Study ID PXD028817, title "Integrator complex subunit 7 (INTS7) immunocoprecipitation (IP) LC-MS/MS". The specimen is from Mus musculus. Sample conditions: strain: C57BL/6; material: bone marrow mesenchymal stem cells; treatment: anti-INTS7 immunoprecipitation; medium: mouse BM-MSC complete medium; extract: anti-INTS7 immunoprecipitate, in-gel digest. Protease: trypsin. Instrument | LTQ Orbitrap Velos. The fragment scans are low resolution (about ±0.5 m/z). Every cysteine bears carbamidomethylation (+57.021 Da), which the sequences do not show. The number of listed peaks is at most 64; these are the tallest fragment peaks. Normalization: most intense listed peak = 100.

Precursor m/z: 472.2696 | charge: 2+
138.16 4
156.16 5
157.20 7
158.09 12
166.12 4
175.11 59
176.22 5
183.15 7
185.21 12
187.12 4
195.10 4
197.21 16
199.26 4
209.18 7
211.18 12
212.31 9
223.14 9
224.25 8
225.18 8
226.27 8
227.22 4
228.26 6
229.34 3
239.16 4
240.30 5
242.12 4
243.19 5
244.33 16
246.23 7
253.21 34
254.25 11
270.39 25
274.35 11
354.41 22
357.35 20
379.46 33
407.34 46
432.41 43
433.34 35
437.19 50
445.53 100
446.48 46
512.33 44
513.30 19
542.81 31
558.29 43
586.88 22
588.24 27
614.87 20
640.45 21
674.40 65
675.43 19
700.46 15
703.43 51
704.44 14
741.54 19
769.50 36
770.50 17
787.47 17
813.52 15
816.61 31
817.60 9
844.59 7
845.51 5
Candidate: IRIEQER
Confidence: 0.55
Not ruled out: none
Observed mass: 942.525 Da
Peak annotations: y(5) at 674.40; y(1) at 175.11; b(4) at 512.33; y(3) at 432.41; b(6) at 769.50; b(2)-NH3 at 253.21; b(2) at 270.39; b(5) at 640.45; b(4) isotope at 513.30; y(5) isotope at 675.43; b(6) isotope at 770.50; y(6)-NH3 at 813.52; y(1)-NH3 at 158.09; y(1)-H2O at 157.20; a(2) at 242.12